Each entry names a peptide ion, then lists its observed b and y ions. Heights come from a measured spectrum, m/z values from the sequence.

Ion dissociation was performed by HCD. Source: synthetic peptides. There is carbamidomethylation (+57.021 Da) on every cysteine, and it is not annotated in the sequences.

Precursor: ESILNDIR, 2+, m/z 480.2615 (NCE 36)
m/z = 175.119 | h = 1566 | id = y1 / m/z = 217.082 | h = 629 | id = b2
m/z = 288.203 | h = 10000 | id = y2 / m/z = 315.682 | h = 34 | id = y5 2+
m/z = 330.166 | h = 122 | id = b3 / m/z = 403.230 | h = 856 | id = y3
m/z = 517.273 | h = 3337 | id = y4 / m/z = 630.357 | h = 4666 | id = y5
m/z = 743.441 | h = 975 | id = y6 / m/z = 830.473 | h = 415 | id = y7

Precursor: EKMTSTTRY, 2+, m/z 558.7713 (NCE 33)
m/z = 258.145 | h = 588 | id = b2 / m/z = 338.182 | h = 192 | id = y2
m/z = 389.185 | h = 1743 | id = b3 / m/z = 390.184 | h = 159 | id = b7 2+
m/z = 439.230 | h = 426 | id = y3 / m/z = 468.234 | h = 424 | id = b8 2+
m/z = 490.233 | h = 209 | id = b4 / m/z = 494.250 | h = 1205 | id = y8 2+
m/z = 540.278 | h = 1392 | id = y4 / m/z = 627.310 | h = 3726 | id = y5
m/z = 678.313 | h = 318 | id = b6 / m/z = 728.357 | h = 7559 | id = y6
m/z = 859.398 | h = 10000 | id = y7

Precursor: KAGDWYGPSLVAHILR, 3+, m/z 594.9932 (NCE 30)
m/z = 175.119 | h = 1227 | id = y1 / m/z = 200.139 | h = 628 | id = b2
m/z = 269.677 | h = 2371 | id = y4 2+ / m/z = 288.203 | h = 1035 | id = y2
m/z = 305.195 | h = 2361 | id = y5 2+ / m/z = 354.729 | h = 1700 | id = y6 2+
m/z = 372.188 | h = 1155 | id = b4 / m/z = 389.680 | h = 216 | id = b7 2+
m/z = 401.287 | h = 2169 | id = y3 / m/z = 411.271 | h = 726 | id = y7 2+
m/z = 438.206 | h = 188 | id = b8 2+ / m/z = 454.787 | h = 132 | id = y8 2+
m/z = 481.722 | h = 670 | id = b9 2+ / m/z = 503.314 | h = 2058 | id = y9 2+
m/z = 531.825 | h = 2783 | id = y10 2+ / m/z = 538.264 | h = 293 | id = b10 2+
m/z = 538.346 | h = 5015 | id = y4 / m/z = 558.267 | h = 1031 | id = b5
m/z = 609.383 | h = 10000 | id = y5 / m/z = 613.356 | h = 1552 | id = y11 2+
m/z = 691.846 | h = 637 | id = b13 2+ / m/z = 706.396 | h = 1032 | id = y12 2+
m/z = 708.452 | h = 5830 | id = y6 / m/z = 721.330 | h = 1348 | id = b6
m/z = 748.388 | h = 128 | id = b14 2+ / m/z = 763.909 | h = 344 | id = y13 2+
m/z = 778.352 | h = 2864 | id = b7 / m/z = 792.420 | h = 1207 | id = y14 2+
m/z = 821.536 | h = 1367 | id = y7 / m/z = 827.939 | h = 1864 | id = y15 2+
m/z = 908.568 | h = 1893 | id = y8 / m/z = 962.437 | h = 2893 | id = b9
m/z = 1005.620 | h = 1552 | id = y9 / m/z = 1062.642 | h = 2454 | id = y10
m/z = 1075.521 | h = 3628 | id = b10 / m/z = 1174.589 | h = 955 | id = b11
m/z = 1225.705 | h = 504 | id = y11 / m/z = 1245.626 | h = 688 | id = b12

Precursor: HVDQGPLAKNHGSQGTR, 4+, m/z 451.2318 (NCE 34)
m/z = 175.119 | h = 1083 | id = y1 / m/z = 237.135 | h = 2032 | id = b2
m/z = 240.614 | h = 1329 | id = b4 2+ / m/z = 269.124 | h = 779 | id = b5 2+
m/z = 317.651 | h = 591 | id = b6 2+ / m/z = 333.188 | h = 1747 | id = y3
m/z = 352.162 | h = 1693 | id = b3 / m/z = 371.683 | h = 657 | id = y7 2+
m/z = 422.562 | h = 1400 | id = y12 3+ / m/z = 428.705 | h = 1371 | id = y8 2+
m/z = 441.569 | h = 675 | id = y13 3+ / m/z = 461.247 | h = 1522 | id = y4
m/z = 480.220 | h = 1207 | id = b4 / m/z = 492.752 | h = 1826 | id = y9 2+
m/z = 528.271 | h = 6743 | id = y10 2+ / m/z = 530.780 | h = 480 | id = b10 2+
m/z = 537.242 | h = 10000 | id = b5 / m/z = 548.279 | h = 1683 | id = y5
m/z = 584.813 | h = 4329 | id = y11 2+ / m/z = 605.300 | h = 4382 | id = y6
m/z = 633.339 | h = 1091 | id = y12 2+ / m/z = 661.850 | h = 1349 | id = y13 2+
m/z = 742.359 | h = 1896 | id = y7 / m/z = 856.402 | h = 2195 | id = y8
m/z = 984.497 | h = 549 | id = y9 / m/z = 1055.534 | h = 527 | id = y10

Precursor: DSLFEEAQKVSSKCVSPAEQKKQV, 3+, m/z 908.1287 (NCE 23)
m/z = 246.145 | h = 3299 | id = y2 / m/z = 316.150 | h = 3437 | id = b3
m/z = 374.240 | h = 3708 | id = y3 / m/z = 463.219 | h = 2183 | id = b4
m/z = 464.267 | h = 1715 | id = y8 2+ / m/z = 507.783 | h = 1479 | id = y9 2+
m/z = 630.393 | h = 2099 | id = y5 / m/z = 637.332 | h = 1882 | id = y11 2+
m/z = 725.365 | h = 1918 | id = b13 2+ / m/z = 788.412 | h = 2316 | id = y14 2+
m/z = 805.380 | h = 2550 | id = b14 2+ / m/z = 837.946 | h = 3731 | id = y15 2+
m/z = 854.914 | h = 5630 | id = b15 2+ / m/z = 898.430 | h = 7450 | id = b16 2+
m/z = 927.526 | h = 10000 | id = y8 / m/z = 966.023 | h = 2911 | id = y17 2+
m/z = 1001.541 | h = 4136 | id = y18 2+ / m/z = 1014.558 | h = 6344 | id = y9
m/z = 1066.062 | h = 5645 | id = y19 2+ / m/z = 1130.584 | h = 7880 | id = y20 2+
m/z = 1147.563 | h = 2661 | id = b10 / m/z = 1175.073 | h = 3341 | id = b21 2+
m/z = 1204.118 | h = 5791 | id = y21 2+ / m/z = 1239.121 | h = 5077 | id = b22 2+

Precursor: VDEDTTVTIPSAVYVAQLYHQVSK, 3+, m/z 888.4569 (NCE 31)
m/z = 147.113 | h = 407 | id = y1 / m/z = 215.103 | h = 2800 | id = b2
m/z = 234.145 | h = 1161 | id = y2 / m/z = 333.213 | h = 495 | id = y3
m/z = 344.145 | h = 1005 | id = b3 / m/z = 459.172 | h = 1389 | id = b4
m/z = 461.272 | h = 722 | id = y4 / m/z = 537.291 | h = 166 | id = y9 2+
m/z = 560.220 | h = 825 | id = b5 / m/z = 586.825 | h = 139 | id = y10 2+
m/z = 598.331 | h = 1357 | id = y5 / m/z = 661.268 | h = 461 | id = b6
m/z = 668.356 | h = 264 | id = y11 2+ / m/z = 717.891 | h = 279 | id = y12 2+
m/z = 753.409 | h = 313 | id = y13 2+ / m/z = 760.336 | h = 227 | id = b7
m/z = 761.394 | h = 1342 | id = y6 / m/z = 796.925 | h = 185 | id = y14 2+
m/z = 845.452 | h = 10000 | id = y15 2+ / m/z = 861.384 | h = 126 | id = b8
m/z = 874.478 | h = 995 | id = y7 / m/z = 901.994 | h = 1528 | id = y16 2+
m/z = 952.517 | h = 1992 | id = y17 2+ / m/z = 974.468 | h = 125 | id = b9
m/z = 1002.052 | h = 770 | id = y18 2+ / m/z = 1002.537 | h = 1770 | id = y8
m/z = 1052.575 | h = 610 | id = y19 2+ / m/z = 1073.574 | h = 2194 | id = y9
m/z = 1172.642 | h = 1268 | id = y10 / m/z = 1335.706 | h = 2024 | id = y11
m/z = 1434.774 | h = 652 | id = y12 / m/z = 1505.811 | h = 140 | id = y13
m/z = 1592.843 | h = 260 | id = y14 / m/z = 1689.896 | h = 2357 | id = y15

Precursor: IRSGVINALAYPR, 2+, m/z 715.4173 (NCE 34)
m/z = 175.119 | h = 4851 | id = y1 / m/z = 270.192 | h = 3118 | id = b2
m/z = 272.172 | h = 5039 | id = y2 / m/z = 357.224 | h = 912 | id = b3
m/z = 370.724 | h = 1154 | id = b7 2+ / m/z = 406.243 | h = 3562 | id = b8 2+
m/z = 414.246 | h = 198 | id = b4 / m/z = 435.235 | h = 1758 | id = y3
m/z = 462.785 | h = 1292 | id = b9 2+ / m/z = 498.303 | h = 526 | id = b10 2+
m/z = 506.272 | h = 1821 | id = y4 / m/z = 513.314 | h = 289 | id = b5
m/z = 619.356 | h = 1892 | id = y5 / m/z = 626.398 | h = 569 | id = b6
m/z = 658.875 | h = 2283 | id = y12 2+ / m/z = 690.393 | h = 1841 | id = y6
m/z = 740.441 | h = 1151 | id = b7 / m/z = 804.436 | h = 3599 | id = y7
m/z = 811.478 | h = 3113 | id = b8 / m/z = 917.520 | h = 4417 | id = y8
m/z = 924.562 | h = 1636 | id = b9 / m/z = 995.600 | h = 4895 | id = b10
m/z = 1016.589 | h = 821 | id = y9 / m/z = 1073.610 | h = 2847 | id = y10
m/z = 1158.663 | h = 4392 | id = b11 / m/z = 1160.642 | h = 10000 | id = y11
m/z = 1255.716 | h = 672 | id = b12

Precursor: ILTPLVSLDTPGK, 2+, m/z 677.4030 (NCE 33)
m/z = 147.113 | h = 617 | id = y1 / m/z = 204.134 | h = 638 | id = y2
m/z = 227.175 | h = 10000 | id = b2 / m/z = 301.187 | h = 5112 | id = y3
m/z = 328.223 | h = 2993 | id = b3 / m/z = 402.235 | h = 2798 | id = y4
m/z = 425.276 | h = 69 | id = b4 / m/z = 465.269 | h = 101 | id = y9 2+
m/z = 513.795 | h = 5840 | id = y10 2+ / m/z = 517.262 | h = 1132 | id = y5
m/z = 538.360 | h = 79 | id = b5 / m/z = 564.319 | h = 3030 | id = y11 2+
m/z = 630.346 | h = 1066 | id = y6 / m/z = 637.428 | h = 100 | id = b6
m/z = 717.378 | h = 6401 | id = y7 / m/z = 724.460 | h = 59 | id = b7
m/z = 816.446 | h = 5640 | id = y8 / m/z = 929.530 | h = 2373 | id = y9
m/z = 1026.583 | h = 9346 | id = y10 / m/z = 1127.631 | h = 3162 | id = y11
m/z = 1240.715 | h = 392 | id = y12

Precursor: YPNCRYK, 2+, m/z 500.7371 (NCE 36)
m/z = 147.113 | h = 762 | id = y1 / m/z = 261.123 | h = 413 | id = b2
m/z = 310.176 | h = 332 | id = y2 / m/z = 346.153 | h = 297 | id = b5 2+
m/z = 370.679 | h = 437 | id = y5 2+ / m/z = 419.205 | h = 8501 | id = y6 2+
m/z = 466.277 | h = 529 | id = y3 / m/z = 626.308 | h = 2976 | id = y4
m/z = 691.298 | h = 532 | id = b5 / m/z = 740.351 | h = 10000 | id = y5
m/z = 837.404 | h = 5859 | id = y6

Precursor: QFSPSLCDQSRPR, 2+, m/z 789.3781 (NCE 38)
m/z = 175.119 | h = 9736 | id = y1 / m/z = 272.172 | h = 10000 | id = y2
m/z = 276.134 | h = 5869 | id = b2 / m/z = 363.166 | h = 2581 | id = b3
m/z = 608.299 | h = 8218 | id = y10 2+ / m/z = 643.363 | h = 9897 | id = y5
m/z = 651.815 | h = 4822 | id = y11 2+ / m/z = 725.349 | h = 2124 | id = y12 2+
m/z = 918.421 | h = 1643 | id = y7 / m/z = 1215.590 | h = 2318 | id = y10

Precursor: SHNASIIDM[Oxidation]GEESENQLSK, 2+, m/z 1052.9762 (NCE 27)
m/z = 225.098 | h = 10000 | id = b2 / m/z = 234.145 | h = 2944 | id = y2
m/z = 339.141 | h = 3728 | id = b3 / m/z = 410.178 | h = 5063 | id = b4
m/z = 497.210 | h = 3091 | id = b5 / m/z = 589.330 | h = 1993 | id = y5
m/z = 610.294 | h = 4722 | id = b6 / m/z = 723.378 | h = 6265 | id = b7
m/z = 838.405 | h = 4114 | id = b8 / m/z = 934.448 | h = 1827 | id = y8
m/z = 940.931 | h = 1744 | id = y17 2+ / m/z = 985.441 | h = 1785 | id = b9
m/z = 1120.512 | h = 2493 | id = y10 / m/z = 1267.547 | h = 3313 | id = y11
m/z = 1382.574 | h = 5439 | id = y12 / m/z = 1495.658 | h = 4331 | id = y13
m/z = 1608.742 | h = 2089 | id = y14 / m/z = 1695.774 | h = 3533 | id = y15

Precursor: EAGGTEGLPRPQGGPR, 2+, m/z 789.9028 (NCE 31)
m/z = 175.119 | h = 952 | id = y1 / m/z = 258.108 | h = 597 | id = b3
m/z = 272.172 | h = 714 | id = y2 / m/z = 386.215 | h = 732 | id = y4
m/z = 432.744 | h = 1106 | id = y8 2+ / m/z = 517.796 | h = 10000 | id = y10 2+
m/z = 582.318 | h = 848 | id = y11 2+ / m/z = 611.326 | h = 3684 | id = y6
m/z = 689.863 | h = 1689 | id = y14 2+ / m/z = 715.326 | h = 978 | id = b8
m/z = 725.381 | h = 7119 | id = y15 2+ / m/z = 968.480 | h = 1094 | id = b10

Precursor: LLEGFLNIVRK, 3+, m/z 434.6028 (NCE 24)
m/z = 147.113 | h = 108 | id = y1 / m/z = 227.175 | h = 1609 | id = b2
m/z = 303.214 | h = 170 | id = y2 / m/z = 315.208 | h = 68 | id = y5 2+
m/z = 356.218 | h = 150 | id = b3 / m/z = 371.750 | h = 213 | id = y6 2+
m/z = 402.282 | h = 297 | id = y3 / m/z = 445.285 | h = 243 | id = y7 2+
m/z = 473.795 | h = 1655 | id = y8 2+ / m/z = 515.366 | h = 161 | id = y4
m/z = 538.317 | h = 10000 | id = y9 2+ / m/z = 560.308 | h = 166 | id = b5
m/z = 594.859 | h = 3904 | id = y10 2+ / m/z = 629.409 | h = 414 | id = y5
m/z = 742.493 | h = 234 | id = y6 / m/z = 946.583 | h = 143 | id = y8

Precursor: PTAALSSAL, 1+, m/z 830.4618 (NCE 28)
m/z = 199.108 | h = 711 | id = b2 / m/z = 203.139 | h = 191 | id = y2
m/z = 270.145 | h = 2448 | id = b3 / m/z = 290.171 | h = 197 | id = y3
m/z = 341.182 | h = 10000 | id = b4 / m/z = 377.203 | h = 365 | id = y4
m/z = 454.266 | h = 5625 | id = b5 / m/z = 490.287 | h = 657 | id = y5
m/z = 541.298 | h = 3020 | id = b6 / m/z = 561.324 | h = 399 | id = y6
m/z = 628.330 | h = 1500 | id = b7 / m/z = 632.361 | h = 280 | id = y7
m/z = 699.367 | h = 2130 | id = b8